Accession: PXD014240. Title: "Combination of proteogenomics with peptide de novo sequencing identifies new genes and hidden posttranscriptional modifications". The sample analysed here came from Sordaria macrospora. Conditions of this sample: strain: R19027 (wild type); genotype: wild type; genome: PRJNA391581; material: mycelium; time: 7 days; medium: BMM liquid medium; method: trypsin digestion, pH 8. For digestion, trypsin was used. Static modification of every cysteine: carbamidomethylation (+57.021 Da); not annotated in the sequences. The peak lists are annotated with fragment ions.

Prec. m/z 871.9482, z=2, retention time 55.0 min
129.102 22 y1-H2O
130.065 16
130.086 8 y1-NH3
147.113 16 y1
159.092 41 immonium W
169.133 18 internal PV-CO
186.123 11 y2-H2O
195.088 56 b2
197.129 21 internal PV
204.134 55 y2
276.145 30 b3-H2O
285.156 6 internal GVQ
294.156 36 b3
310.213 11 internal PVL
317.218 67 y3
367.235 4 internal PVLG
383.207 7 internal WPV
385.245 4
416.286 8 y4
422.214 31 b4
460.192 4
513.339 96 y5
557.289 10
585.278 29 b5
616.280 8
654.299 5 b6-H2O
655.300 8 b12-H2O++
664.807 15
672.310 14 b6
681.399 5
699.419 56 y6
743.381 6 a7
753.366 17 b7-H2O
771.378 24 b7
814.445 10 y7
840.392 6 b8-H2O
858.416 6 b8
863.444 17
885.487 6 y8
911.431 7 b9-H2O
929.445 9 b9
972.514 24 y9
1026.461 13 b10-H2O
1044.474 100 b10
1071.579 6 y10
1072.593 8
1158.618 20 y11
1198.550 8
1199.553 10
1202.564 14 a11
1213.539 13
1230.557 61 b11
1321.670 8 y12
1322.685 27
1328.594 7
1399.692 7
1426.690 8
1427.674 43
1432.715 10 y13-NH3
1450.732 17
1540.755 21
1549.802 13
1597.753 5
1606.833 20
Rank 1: HGVQYSVSADWPVLGK
Chance of being right: 99%
Modifications: none | Calculated monoisotopic mass: 1741.8788 Da | Mass error: +1.8 ppm | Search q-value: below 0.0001 | Species: Sordaria macrospora